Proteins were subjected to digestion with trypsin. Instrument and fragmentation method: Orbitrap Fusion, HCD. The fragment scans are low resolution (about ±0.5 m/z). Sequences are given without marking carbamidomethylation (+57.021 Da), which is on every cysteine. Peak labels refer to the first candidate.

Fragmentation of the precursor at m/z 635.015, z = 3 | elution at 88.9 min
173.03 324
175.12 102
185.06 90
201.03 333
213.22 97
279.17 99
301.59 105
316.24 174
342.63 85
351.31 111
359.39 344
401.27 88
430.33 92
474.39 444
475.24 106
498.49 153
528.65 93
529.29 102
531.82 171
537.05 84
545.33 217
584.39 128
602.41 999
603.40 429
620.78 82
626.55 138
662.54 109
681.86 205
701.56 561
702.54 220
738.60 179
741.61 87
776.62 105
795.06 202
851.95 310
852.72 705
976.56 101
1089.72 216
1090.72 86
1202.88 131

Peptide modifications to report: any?
No, none to report.

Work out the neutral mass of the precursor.
1902.023 Da; that is (m/z − 1.00728) times 3.

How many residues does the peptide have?
A total of 16 residues.

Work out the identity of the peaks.
- 175.12: y1
- 359.39: y3
- 474.39: y4
- 602.41: y5
- 701.56: y6
- 351.31: y6++
- 681.86: y11++
- 851.95: y14++
- 316.24: b3
- 976.56: b8
- 1089.72: b9
- 545.33: b9++
- 1202.88: b10
- 584.39: y5-H2O
- 475.24: y4 isotope
- 603.40: y5 isotope
- 702.54: y6 isotope
- 1090.72: b9 isotope

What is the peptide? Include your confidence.
AEDLIRYDLLVQDALR (prob. 99%)